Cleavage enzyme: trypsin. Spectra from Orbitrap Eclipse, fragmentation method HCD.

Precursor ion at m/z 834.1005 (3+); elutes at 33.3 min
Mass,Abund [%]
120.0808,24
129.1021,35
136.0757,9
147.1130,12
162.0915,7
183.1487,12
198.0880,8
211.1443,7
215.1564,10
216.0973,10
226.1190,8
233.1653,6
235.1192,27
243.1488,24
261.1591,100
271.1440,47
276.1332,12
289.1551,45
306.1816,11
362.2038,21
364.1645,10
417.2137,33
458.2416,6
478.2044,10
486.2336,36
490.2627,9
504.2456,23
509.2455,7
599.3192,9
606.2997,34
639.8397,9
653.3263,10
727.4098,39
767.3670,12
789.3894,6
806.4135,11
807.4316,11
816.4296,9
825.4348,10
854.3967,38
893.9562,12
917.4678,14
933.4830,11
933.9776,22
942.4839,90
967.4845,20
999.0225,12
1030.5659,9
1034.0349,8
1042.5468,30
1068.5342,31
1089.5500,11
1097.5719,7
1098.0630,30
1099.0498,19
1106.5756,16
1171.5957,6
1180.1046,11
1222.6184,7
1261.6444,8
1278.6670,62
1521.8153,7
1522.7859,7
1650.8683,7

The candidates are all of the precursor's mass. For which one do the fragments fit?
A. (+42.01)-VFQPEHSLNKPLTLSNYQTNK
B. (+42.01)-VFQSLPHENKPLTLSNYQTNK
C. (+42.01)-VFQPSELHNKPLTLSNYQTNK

Answer: B, (+42.01)-VFQSLPHENKPLTLSNYQTNK. Totals of matched b and y ions: 17 for A, 22 for B and 17 for C.

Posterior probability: 0.85
Explained peaks: 120.0808 immonium F | 129.1021 y1-H2O | 136.0757 immonium Y | 147.1130 y1 | 183.1487 LP-CO internal | 198.0880 QS-H2O internal | 211.1443 LP internal | 216.0973 QS internal | 235.1192 PH internal | 261.1591 y2 | 271.1440 b2-H2O | 276.1332 FQ internal | 289.1551 b2 | 362.2038 y3 | 364.1645 PHE internal | 417.2137 b3 | 478.2044 PHEN internal | 486.2336 b4-H2O | 490.2627 y4 | 504.2456 b4 | 509.2455 HENK internal | 599.3192 b5-H2O | 606.2997 PHENK internal | 639.8397 y11²⁺ | 653.3263 y5 | 767.3670 y6 | 816.4296 y14-H2O²⁺ | 825.4348 y14²⁺ | 854.3967 y7 | 893.9562 y15²⁺ | 933.4830 y16-H2O²⁺ | 933.9776 y16-NH3²⁺ | 942.4839 y16²⁺ | 967.4845 y8 | 999.0225 y17²⁺ | 1034.0349 y18-NH3²⁺ | 1042.5468 y18²⁺ | 1068.5342 y9 | 1097.5719 y19-H2O²⁺ | 1098.0630 y19-NH3²⁺ | 1106.5756 y19²⁺ | 1171.5957 y20-NH3²⁺ | 1180.1046 y20²⁺ | 1222.6184 b10 | 1261.6444 y11-NH3 | 1278.6670 y11